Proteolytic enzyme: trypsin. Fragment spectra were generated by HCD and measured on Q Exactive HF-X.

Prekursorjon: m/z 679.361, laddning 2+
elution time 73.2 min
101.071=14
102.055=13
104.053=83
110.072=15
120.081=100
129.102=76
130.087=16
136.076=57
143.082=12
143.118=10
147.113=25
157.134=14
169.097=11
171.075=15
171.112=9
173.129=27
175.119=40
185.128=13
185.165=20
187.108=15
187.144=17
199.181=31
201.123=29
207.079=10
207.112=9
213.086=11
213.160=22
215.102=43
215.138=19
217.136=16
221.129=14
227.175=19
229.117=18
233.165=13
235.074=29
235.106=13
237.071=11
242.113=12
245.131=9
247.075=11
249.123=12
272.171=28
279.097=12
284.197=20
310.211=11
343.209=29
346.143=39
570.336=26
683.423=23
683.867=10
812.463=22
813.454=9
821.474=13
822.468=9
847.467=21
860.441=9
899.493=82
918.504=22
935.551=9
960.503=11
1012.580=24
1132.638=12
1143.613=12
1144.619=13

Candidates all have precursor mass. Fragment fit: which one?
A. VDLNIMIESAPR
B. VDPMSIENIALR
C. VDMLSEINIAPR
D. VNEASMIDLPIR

C, i.e. VDMLSEINIAPR. Matching the b and y ions to the spectrum gives 5 for A, 3 for B, 11 for C and 2 for D.

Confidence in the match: very strong
Peak labels: 102.055 imm E, 104.053 imm M, 175.119 y1, 187.108 a2, 215.102 b2, 272.171 y2, 343.209 y3, 346.143 b3, 570.336 y5, 683.423 y6, 812.463 y7, 899.493 y8, 1012.580 y9, 1143.613 y10, 1144.619 y10 iso1